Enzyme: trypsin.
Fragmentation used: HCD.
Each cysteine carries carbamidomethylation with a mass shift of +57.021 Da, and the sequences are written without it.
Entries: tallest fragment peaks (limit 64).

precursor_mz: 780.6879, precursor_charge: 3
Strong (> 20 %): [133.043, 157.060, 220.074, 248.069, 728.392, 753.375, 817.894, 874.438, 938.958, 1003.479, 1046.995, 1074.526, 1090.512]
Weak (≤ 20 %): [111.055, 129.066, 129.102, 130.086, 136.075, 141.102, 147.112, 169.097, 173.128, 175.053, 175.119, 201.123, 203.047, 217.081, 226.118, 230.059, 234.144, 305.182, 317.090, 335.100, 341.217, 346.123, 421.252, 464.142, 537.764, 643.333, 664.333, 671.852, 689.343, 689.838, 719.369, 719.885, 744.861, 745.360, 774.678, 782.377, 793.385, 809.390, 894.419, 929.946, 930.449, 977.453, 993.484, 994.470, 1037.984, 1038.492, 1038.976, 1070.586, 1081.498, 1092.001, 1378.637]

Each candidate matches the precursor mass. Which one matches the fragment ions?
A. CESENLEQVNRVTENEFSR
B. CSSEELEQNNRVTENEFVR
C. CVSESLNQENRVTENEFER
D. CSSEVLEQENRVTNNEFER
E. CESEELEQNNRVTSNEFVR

It is B, CSSEELEQNNRVTENEFVR.

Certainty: near certain, 99%
Peak assignments: 1046.995 -> y17²⁺, 938.958 -> y15²⁺, 874.438 -> y14²⁺, 817.894 -> y13²⁺, 220.074 -> a2, 133.043 -> a1, 1003.479 -> y16²⁺, 753.375 -> y12²⁺, 248.069 -> b2, 1090.512 -> y18²⁺, 1038.492 -> y17-NH3²⁺, 175.119 -> y1, 317.090 -> b3-H2O, 689.343 -> y11²⁺, 335.100 -> b3, 930.449 -> y15-NH3²⁺, 994.470 -> y16-H2O²⁺, 774.678 -> prec-H2O³⁺, 809.390 -> y13-NH3²⁺, 664.333 -> y5, 201.123 -> internal VT, 929.946 -> y15-H2O²⁺, 230.059 -> b2-H2O, 894.419 -> y7, 346.123 -> internal SEE, 793.385 -> y6, 1037.984 -> y17-H2O²⁺, 745.360 -> y12-NH3²⁺ isotope, 464.142 -> b4, 744.861 -> y12-NH3²⁺, 1081.498 -> y18-H2O²⁺, 173.128 -> internal VT-CO, 217.081 -> internal SE, 421.252 -> y3